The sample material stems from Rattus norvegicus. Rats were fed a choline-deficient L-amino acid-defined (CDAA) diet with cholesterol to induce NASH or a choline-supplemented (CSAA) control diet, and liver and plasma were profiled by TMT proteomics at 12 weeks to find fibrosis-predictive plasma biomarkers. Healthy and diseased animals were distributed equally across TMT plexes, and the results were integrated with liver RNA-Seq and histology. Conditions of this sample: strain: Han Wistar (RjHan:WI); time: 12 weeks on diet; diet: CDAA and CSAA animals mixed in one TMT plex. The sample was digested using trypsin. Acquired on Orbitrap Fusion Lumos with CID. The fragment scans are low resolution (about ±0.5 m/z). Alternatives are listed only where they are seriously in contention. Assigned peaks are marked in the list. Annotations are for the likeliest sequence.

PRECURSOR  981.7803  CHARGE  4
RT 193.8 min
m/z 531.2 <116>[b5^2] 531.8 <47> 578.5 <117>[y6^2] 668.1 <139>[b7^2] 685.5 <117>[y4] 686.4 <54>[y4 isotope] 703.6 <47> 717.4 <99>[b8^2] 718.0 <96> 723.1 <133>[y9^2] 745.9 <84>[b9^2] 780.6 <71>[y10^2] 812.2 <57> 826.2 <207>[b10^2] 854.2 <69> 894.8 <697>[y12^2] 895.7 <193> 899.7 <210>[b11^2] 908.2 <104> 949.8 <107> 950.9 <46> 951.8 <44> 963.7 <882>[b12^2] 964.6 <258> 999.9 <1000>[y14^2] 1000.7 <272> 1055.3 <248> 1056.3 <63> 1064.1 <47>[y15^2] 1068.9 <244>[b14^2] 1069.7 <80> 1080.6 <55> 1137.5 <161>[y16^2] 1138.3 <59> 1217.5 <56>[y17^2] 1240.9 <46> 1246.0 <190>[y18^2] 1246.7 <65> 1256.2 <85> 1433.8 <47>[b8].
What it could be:
  [TMT6plex]-K[TMT6plex]TEEDLC[Carbamidomethyl]VGC[Carbamidomethyl]FQPIPMDSSDLK[TMT6plex]PVLK[TMT6plex] selected as M+1, probability 0.50
  [TMT6plex]-K[TMT6plex]TEEDLC[Carbamidomethyl]VGC[Carbamidomethyl]FQ[Deamidated]PIPMDSSDLK[TMT6plex]PVLK[TMT6plex], probability 0.35
Precursor neutral mass: 3923.092 Da (M+1 peak)